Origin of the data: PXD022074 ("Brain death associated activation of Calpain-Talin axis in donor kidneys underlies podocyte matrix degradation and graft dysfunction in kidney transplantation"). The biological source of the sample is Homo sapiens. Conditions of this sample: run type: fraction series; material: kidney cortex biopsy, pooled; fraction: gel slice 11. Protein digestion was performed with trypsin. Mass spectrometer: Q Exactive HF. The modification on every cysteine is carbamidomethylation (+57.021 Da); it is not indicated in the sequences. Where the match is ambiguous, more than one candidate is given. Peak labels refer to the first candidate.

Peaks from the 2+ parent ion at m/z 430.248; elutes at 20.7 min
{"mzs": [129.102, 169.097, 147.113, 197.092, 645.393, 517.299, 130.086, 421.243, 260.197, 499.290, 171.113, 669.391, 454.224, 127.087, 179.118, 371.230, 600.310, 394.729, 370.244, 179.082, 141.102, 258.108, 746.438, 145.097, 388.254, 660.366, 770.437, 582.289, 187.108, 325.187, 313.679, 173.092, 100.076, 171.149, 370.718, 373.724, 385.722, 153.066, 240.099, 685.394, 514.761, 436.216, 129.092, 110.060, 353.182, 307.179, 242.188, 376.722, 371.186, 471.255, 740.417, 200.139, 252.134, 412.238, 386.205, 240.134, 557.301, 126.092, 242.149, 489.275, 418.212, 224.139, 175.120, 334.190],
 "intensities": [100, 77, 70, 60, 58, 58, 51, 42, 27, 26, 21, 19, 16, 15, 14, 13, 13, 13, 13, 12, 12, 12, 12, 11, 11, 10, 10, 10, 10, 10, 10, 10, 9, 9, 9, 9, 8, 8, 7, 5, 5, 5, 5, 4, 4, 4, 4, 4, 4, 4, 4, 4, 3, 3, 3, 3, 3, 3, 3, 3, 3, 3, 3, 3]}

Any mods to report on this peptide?
Yes, specifically acetylation on the N-terminus.

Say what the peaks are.
ion	m/z
y1-H2O	129.102
y1	147.113
b2-H2O	197.092
y5	645.393
y4	517.299
y1-NH3	130.086
p-H2O++	421.243
y2	260.197
y4-H2O	499.290
y3-NH3	371.230
y3-H2O	370.244
EQ internal	258.108
y6	746.438
y3	388.254
b5-H2O	582.289
a2	187.108
b3-H2O	325.187
y6++	373.724
EQ-H2O internal	240.099
y2-H2O	242.188
KEQ internal	386.205
QL internal	242.149

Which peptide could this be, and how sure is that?
(+42.01)-ATKEQLK (confidence 90%)